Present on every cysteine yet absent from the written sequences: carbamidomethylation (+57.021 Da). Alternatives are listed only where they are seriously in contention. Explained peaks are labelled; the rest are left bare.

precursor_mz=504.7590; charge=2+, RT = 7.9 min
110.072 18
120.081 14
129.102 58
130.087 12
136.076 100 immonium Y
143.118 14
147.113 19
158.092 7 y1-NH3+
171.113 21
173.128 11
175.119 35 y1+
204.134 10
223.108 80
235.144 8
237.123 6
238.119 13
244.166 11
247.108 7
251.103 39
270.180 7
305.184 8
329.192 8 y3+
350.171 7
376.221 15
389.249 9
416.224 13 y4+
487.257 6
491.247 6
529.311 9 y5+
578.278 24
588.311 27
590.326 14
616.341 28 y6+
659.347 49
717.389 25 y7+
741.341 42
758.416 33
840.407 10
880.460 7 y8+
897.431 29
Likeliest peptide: GAYTSISGPR
Reliability: high, 99%
Formula: C43H69N13O15 | Share of listed intensity explained: 27% | Taxon: Brachypodium distachyon | Measured neutral mass: 1007.503 Da | Order not fixed by the main ion series: G1-A2, G8-P9

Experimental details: Species sampled: Brachypodium distachyon. Conditions of this sample: material: leaf; health: healthy; extract: co-immunoprecipitation eluate, in-gel trypsin digest. Digestion of the proteins employed trypsin. Fragmentation: HCD; instrument: Q Exactive HF.